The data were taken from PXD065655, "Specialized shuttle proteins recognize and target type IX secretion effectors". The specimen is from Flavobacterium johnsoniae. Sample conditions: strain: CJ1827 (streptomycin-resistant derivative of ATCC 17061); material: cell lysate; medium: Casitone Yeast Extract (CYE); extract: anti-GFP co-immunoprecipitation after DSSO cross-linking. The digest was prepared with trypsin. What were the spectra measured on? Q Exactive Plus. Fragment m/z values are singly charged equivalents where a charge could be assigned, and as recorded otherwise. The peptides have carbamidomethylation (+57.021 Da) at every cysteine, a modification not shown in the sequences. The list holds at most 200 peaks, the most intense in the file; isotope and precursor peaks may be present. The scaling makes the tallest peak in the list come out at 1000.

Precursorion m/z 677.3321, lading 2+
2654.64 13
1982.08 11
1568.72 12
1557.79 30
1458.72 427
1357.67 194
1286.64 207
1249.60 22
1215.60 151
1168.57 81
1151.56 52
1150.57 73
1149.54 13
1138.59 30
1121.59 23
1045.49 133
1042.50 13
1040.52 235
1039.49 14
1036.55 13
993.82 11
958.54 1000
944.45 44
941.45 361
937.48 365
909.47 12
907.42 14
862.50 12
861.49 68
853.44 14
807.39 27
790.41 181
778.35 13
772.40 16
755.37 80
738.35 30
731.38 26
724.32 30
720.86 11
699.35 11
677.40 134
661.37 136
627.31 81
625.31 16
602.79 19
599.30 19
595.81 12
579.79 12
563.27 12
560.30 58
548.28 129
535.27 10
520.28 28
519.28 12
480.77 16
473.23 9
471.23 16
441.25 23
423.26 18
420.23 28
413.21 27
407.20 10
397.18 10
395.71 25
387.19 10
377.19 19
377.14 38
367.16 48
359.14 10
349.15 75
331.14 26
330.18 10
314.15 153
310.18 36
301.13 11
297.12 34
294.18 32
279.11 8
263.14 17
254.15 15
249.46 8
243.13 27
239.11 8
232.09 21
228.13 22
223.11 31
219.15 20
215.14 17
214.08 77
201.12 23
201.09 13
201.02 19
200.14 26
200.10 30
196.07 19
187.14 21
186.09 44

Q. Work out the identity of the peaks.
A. 186.09 b2 | 294.18 y2 | 297.12 b3-NH3 | 314.15 b3 | 413.21 b4 | 441.25 y3 | 471.23 y7++ | 599.30 b5 | 627.31 y5 | 738.35 y6-NH3 | 755.37 y6 | 941.45 y7 | 1040.52 y8 | 1150.57 y9-H2O | 1168.57 y9

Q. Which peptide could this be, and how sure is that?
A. NAQVWQGEFFK (99%)

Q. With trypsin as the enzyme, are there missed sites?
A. None.

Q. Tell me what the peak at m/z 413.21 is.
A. The signal at m/z 413.21 corresponds to b4, namely the first 4 residues (NAQV), charge 1+.

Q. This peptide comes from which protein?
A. Dipeptidyl aminopeptidase/acylaminoacyl peptidase (SAMN05444388_111135, A0A1M5THK4), residues 617 to 627 (other genes whose proteins hold it: 1).